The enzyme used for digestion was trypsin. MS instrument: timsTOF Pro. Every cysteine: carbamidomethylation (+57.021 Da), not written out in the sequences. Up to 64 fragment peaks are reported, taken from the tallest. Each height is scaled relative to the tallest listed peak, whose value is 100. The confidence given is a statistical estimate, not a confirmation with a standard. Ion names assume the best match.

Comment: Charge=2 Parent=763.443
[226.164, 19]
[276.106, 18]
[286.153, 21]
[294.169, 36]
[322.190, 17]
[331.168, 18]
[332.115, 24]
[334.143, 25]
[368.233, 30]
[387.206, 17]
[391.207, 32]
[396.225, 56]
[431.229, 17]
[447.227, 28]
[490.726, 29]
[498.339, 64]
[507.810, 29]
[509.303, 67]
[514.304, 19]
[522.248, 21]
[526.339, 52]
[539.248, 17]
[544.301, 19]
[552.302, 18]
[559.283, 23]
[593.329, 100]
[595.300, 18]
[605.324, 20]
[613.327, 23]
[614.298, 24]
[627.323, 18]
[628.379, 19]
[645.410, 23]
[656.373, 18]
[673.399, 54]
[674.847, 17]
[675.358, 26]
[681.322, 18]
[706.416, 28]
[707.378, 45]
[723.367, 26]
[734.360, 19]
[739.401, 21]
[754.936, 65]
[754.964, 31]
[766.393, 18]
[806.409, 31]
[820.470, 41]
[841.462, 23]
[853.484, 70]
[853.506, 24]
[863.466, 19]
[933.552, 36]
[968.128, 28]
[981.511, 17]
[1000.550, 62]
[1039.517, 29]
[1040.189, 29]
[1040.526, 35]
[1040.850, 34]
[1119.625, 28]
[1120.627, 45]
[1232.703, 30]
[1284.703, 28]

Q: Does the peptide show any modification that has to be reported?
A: No, none.

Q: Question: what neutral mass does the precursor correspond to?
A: 1524.871 Da, i.e. (m/z − 1.00728) × 2.

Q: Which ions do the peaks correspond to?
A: 396.225 -> b4-NH3, 447.227 -> internal FIGE, 498.339 -> a5, 509.303 -> b5-NH3, 526.339 -> b5, 593.329 -> y5, 645.410 -> a6, 656.373 -> b6-NH3, 673.399 -> b6, 706.416 -> y6, 754.936 -> parent-NH3++, 820.470 -> b7, 853.484 -> y7, 933.552 -> b8, 1000.550 -> y8, 1119.625 -> b10, 1232.703 -> b11, 1284.703 -> y11

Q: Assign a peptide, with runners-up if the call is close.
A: KLGNIFFIGELFK
Probability correct: 99%

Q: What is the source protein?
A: Eukaryotic translation initiation factor 4 gamma 3 (XAT740_LOCUS8126, A0A813ZNR4, Adineta ricciae), residues 747 to 759; the same sequence is also encoded elsewhere (other genes: 20).